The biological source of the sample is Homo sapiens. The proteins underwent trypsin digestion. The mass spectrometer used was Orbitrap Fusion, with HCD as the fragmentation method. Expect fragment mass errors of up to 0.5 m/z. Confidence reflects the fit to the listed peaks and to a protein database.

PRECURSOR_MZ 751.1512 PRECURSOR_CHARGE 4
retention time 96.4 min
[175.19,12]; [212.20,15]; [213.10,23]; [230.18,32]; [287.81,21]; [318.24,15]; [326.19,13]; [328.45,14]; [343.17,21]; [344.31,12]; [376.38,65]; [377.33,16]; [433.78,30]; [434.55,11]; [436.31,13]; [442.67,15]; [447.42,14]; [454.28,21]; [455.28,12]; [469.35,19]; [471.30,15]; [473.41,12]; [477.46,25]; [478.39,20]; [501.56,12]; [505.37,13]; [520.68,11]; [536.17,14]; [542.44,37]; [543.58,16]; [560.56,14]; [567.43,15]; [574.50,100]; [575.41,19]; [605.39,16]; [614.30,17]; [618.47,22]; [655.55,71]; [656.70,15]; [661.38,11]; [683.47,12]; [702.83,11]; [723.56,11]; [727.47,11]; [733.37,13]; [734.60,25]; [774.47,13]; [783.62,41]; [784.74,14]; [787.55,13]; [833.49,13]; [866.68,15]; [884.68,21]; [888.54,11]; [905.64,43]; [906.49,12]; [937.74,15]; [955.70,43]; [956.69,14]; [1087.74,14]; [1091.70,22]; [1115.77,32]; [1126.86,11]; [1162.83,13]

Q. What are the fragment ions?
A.
376.38 → y1 +K[TMT6plex]
477.46 → y2 +T
574.50 → y3 +P
287.81 → y3²⁺
734.60 → y4 +C[Carbamidomethyl]
905.64 → y6 +GN
1091.70 → y8 +SV
1162.83 → y9 +A
542.44 → b3 +[TMT6plex]-IQA
655.55 → b4 +L
783.62 → b5 +Q
884.68 → b6 +T
955.70 → b7 +A
1115.77 → b8 +C[Carbamidomethyl]
888.54 → y6-NH3
866.68 → b6-H2O
1087.74 → a8
377.33 → y1 M+1
543.58 → b3 M+1
575.41 → y3 M+1
656.70 → b4 M+1
784.74 → b5 M+1
906.49 → y6 M+1
956.69 → b7 M+1

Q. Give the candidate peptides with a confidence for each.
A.
- [TMT6plex]-IQALQTAC[Carbamidomethyl]PDLQLSAASVGNC[Carbamidomethyl]PTK[TMT6plex] 0.99